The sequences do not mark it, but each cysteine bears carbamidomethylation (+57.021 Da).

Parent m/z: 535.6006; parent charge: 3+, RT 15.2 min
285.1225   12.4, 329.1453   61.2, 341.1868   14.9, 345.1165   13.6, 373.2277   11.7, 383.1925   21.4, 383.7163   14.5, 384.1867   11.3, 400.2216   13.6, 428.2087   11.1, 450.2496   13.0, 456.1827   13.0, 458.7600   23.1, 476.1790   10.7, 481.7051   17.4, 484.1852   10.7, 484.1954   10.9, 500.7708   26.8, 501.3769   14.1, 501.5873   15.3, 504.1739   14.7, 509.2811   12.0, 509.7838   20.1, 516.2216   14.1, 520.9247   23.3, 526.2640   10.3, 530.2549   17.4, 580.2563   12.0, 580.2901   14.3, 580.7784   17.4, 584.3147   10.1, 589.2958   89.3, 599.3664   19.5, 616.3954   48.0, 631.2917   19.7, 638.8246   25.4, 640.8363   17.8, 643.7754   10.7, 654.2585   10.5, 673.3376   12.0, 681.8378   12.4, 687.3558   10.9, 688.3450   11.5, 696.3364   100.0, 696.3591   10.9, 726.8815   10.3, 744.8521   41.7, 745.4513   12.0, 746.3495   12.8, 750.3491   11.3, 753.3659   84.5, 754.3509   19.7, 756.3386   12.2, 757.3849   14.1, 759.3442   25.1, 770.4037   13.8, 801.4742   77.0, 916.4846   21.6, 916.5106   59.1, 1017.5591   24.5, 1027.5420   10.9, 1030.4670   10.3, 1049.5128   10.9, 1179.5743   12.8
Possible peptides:
* VNDVCTN[Deamidated]GQDLIKK: 95%
Mods: deamidation on N7; Theoretical neutral mass: 1603.7876 Da; Precursor mass error: -4.7 ppm; Share of listed intensity explained: 56%; Backbone bonds with an ion: 9 of 13; Protein match: Spectrin alpha chain, non-erythrocytic 1 (SPTAN1, Q13813); Order taken from the database: G8-Q9, L11-K14
Ions assigned: 329.1453 b3, 428.2087 b4, 450.2496 y8-NH3++, 458.7600 y8++, 476.1790 int DVCT, 500.7708 y9-NH3++, 501.3769 y4, 509.2811 y9++, 580.2901 y10-H2O++, 580.7784 y10-NH3++, 589.2958 y10++, 599.3664 y5-NH3, 616.3954 y5, 638.8246 y11++, 696.3364 y12++, 744.8521 y13-NH3++, 753.3659 y13++, 801.4742 y7, 916.5106 y8, 1017.5591 y9

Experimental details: Material from Homo sapiens was analysed. Conditions of this sample: strain: HIEC-6; treatment: anti-Golm1 (GP73) antibody pull-down; extract: immunoprecipitation. Proteins were cut into peptides with trypsin. Source instrument: Bruker Daltonics timsTOF series.